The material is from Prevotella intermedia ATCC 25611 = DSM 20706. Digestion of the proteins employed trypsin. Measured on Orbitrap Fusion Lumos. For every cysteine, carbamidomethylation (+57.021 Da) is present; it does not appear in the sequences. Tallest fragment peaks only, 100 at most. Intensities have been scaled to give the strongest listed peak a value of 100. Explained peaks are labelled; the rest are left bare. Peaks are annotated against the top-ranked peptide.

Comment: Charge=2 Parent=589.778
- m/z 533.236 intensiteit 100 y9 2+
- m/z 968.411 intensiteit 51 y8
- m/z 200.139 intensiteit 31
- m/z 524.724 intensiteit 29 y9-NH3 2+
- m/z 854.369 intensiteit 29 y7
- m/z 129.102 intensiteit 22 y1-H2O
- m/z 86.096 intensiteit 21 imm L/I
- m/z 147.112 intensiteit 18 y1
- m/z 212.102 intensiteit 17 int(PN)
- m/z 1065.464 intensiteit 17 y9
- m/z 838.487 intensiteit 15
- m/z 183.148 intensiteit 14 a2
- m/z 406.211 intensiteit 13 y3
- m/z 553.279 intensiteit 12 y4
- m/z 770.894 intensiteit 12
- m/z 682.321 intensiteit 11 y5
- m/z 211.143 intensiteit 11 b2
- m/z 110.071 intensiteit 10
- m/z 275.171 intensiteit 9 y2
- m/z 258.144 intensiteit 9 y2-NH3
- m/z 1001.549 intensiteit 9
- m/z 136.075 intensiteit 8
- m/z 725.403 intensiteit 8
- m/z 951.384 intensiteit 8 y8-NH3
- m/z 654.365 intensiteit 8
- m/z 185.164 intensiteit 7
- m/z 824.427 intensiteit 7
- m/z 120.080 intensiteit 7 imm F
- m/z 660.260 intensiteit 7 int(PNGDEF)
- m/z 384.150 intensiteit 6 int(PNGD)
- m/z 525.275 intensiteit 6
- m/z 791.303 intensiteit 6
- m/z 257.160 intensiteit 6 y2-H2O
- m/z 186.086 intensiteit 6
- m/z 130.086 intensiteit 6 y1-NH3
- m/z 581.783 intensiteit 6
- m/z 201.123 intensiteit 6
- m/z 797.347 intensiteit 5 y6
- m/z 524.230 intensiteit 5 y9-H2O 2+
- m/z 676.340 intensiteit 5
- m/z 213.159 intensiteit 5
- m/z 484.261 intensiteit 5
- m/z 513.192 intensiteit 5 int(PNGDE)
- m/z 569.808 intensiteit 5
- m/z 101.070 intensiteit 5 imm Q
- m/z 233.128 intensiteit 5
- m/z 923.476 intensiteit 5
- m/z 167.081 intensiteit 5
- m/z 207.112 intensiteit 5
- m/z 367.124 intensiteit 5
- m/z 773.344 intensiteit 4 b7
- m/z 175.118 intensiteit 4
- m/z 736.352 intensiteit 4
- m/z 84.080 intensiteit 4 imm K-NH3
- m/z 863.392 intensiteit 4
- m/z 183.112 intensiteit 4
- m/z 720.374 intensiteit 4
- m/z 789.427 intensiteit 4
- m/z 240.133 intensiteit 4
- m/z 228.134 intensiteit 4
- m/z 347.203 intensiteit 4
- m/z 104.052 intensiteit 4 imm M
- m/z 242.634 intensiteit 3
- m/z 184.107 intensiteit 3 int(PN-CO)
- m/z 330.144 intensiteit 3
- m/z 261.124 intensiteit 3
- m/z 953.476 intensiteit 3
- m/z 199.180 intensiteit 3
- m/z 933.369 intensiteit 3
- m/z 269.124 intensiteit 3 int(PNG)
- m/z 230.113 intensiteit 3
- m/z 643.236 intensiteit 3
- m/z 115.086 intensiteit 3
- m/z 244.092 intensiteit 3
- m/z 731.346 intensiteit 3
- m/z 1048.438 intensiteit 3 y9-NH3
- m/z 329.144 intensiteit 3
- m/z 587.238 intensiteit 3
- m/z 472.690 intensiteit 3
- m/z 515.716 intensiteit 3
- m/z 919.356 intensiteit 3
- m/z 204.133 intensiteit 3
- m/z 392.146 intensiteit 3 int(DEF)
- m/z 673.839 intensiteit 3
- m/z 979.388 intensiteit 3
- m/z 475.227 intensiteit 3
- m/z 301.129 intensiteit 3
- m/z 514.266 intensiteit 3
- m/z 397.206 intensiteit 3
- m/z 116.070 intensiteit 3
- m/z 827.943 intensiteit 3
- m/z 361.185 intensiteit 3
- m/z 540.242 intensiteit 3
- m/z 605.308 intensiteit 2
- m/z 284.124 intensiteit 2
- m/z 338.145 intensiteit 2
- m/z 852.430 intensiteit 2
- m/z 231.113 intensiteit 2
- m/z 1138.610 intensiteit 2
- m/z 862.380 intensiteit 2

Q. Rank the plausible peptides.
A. LPNGDEFMQK
Certainty: almost certain, 99%
Looks chimeric with: NITTAEHYLAGIHATR [z=3] - y1 175.118, b2 228.134, y3 347.203, y4 484.261, y6 654.365, y7 725.403, y8 838.487, y9 1001.549, y10 1138.610